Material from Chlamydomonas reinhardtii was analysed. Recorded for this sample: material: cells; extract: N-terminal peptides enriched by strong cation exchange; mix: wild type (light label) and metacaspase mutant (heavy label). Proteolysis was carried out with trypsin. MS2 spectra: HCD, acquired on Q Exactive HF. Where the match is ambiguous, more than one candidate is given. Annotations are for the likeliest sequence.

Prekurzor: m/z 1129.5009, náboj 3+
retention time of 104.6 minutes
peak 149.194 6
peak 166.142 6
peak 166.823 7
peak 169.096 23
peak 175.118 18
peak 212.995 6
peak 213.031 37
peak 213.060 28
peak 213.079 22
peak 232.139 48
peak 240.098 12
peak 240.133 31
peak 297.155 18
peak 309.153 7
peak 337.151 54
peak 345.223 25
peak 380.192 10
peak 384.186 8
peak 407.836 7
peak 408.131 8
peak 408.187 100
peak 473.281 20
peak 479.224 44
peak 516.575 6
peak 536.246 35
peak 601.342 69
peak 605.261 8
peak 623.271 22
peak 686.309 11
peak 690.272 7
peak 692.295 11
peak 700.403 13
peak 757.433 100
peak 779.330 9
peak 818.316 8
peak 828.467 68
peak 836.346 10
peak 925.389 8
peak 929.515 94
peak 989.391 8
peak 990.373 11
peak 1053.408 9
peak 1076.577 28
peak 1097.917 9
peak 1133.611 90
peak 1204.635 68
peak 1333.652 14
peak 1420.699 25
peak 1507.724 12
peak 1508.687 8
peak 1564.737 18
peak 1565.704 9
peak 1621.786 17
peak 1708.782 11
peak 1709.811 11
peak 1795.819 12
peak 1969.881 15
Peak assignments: {"y1+": 175.118, "y2+": 232.139, "y3+": 345.223, "y4+": 473.281, "y5+": 601.342, "y6+": 700.403, "y7+": 757.433, "y8+": 828.467, "y9+": 929.515, "y10+": 1076.577, "y11+": 1133.611, "y12+": 1204.635, "y14+": 1420.699, "y15+": 1507.724, "y17+": 1621.786, "b2+": 240.098, "b3+": 337.151, "b4+": 408.187, "b5+": 479.224, "b6+": 536.246, "b7+": 623.271, "b11+": 925.389, "y36-NH3++": 1565.704, "b7-H2O+": 605.261, "b8-H2O+": 692.295, "b9-H2O+": 779.330, "b10-H2O+": 836.346, "a3+": 309.153, "a4+": 380.192, "PA internal": 169.096, "PAA internal": 240.133, "QPA internal": 297.155, "PAAGS internal": 384.186}
Leading candidate: [-17.0265]-QQPAAGSSSGASSSSGSSSSSGGSSEAGFTAGVQQLGR
How sure: 99%
Other possibilities: n/a
Modifications: cyclisation to pyroglutamate on the N-terminus | Monoisotopic mass: 3385.4890 Da | Backbone bonds with an ion: 22 of 37 | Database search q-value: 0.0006 | Protein: Uncharacterized protein (CHLRE_02g099800v5, A0A2K3E286) | Protein positions: 80-117 | Measured neutral mass: 3385.481 Da | Residues whose order the peaks leave open: Q1-Q2, S8-A11, S12-S21, S25-E26